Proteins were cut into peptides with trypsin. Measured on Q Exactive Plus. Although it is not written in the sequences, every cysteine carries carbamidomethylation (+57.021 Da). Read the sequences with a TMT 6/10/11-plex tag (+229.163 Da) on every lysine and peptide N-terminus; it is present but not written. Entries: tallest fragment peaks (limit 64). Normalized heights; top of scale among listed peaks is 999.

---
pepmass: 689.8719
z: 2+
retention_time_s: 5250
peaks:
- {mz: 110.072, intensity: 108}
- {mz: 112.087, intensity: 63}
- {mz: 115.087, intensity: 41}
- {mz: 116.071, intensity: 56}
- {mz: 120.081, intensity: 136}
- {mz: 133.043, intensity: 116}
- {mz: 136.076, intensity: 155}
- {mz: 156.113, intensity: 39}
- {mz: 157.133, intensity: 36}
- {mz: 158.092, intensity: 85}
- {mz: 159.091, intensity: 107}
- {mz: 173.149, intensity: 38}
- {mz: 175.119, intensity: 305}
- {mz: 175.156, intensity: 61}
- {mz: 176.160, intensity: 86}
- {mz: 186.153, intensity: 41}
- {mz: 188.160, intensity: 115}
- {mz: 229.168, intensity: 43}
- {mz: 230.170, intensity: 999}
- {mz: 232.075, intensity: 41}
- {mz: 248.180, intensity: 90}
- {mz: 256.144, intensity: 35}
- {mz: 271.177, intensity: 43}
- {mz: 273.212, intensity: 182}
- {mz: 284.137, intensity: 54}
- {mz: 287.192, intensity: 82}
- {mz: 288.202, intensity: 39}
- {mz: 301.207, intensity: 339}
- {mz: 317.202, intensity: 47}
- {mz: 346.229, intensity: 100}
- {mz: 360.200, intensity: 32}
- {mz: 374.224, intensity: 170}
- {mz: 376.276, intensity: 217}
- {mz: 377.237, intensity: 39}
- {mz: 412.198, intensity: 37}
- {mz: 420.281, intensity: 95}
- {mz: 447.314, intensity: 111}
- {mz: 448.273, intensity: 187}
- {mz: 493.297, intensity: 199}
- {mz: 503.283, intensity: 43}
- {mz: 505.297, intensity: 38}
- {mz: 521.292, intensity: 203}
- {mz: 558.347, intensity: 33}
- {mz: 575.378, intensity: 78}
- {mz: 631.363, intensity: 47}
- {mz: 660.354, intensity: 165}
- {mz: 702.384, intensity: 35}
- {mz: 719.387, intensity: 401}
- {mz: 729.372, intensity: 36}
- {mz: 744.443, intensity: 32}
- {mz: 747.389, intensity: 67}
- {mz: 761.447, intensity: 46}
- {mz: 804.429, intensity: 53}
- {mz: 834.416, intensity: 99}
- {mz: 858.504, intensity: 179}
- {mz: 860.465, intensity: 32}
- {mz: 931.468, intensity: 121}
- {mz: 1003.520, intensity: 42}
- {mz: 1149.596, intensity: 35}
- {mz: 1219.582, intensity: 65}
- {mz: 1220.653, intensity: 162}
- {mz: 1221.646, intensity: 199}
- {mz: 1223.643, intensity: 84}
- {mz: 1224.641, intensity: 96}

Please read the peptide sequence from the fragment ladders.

The precursor has m/z 689.8719 and charge 2+, which gives a neutral mass of 1377.729 Da.

From a start of water plus a proton (19.018), the y ions read from the C-terminal end:
y1 175.119: +156.101 = R
y2 288.202: +113.083 = L/I
y ion 719.387: +431.185 = unidentified residues
y ion 834.416: +115.029 = a gap consistent with D
y ion 931.468: +97.052 = P
Step from the final y ion to the whole peptide (MH+): 447.27 = a mass that would fit A + F, after taking off the terminal +229.16

From the N-terminus, the b series, with one proton (1.007) as its origin:
b1 301.207: +300.200 = A with the terminal +229.16
b2 448.273: +147.066 = F
b4 660.354: +212.081 = a mass that would fit D + P
b5 747.389: +87.035 = S
b6 860.465: +113.076 = L/I

Given the precursor mass, the b ion at 860.465 and the y ion at 288.202 break bonds that are 231.08 apart: a mass that would fit A + C(+57.02)

Together the steps give AFP{115.029}SL{231.08}LR, with each open stretch written as its mass. Leu and Ile weigh the same, so both are written L.

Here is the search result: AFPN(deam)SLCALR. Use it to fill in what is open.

Gap 115.029 -> N(deam) (115.027)
Gap 231.08 -> C(cam)A (231.068)
Whole peptide: calculated 1377.728 Da, measured 1377.729.

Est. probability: 99%
Marked peaks: y1 (175.119), y2 (288.202), y6 (719.387), y6^2+ (360.200), y7 (834.416), y8 (931.468), b1 (301.207), b2 (448.273), b4 (660.354), b5 (747.389), b6 (860.465), y1-NH3 (158.092), y2-NH3 (271.177), b5-H2O (729.372), a1 (273.212), a2 (420.281), immonium R-NH3 (112.087), immonium F (120.081), immonium C(cam) (133.043), tag ion (230.170)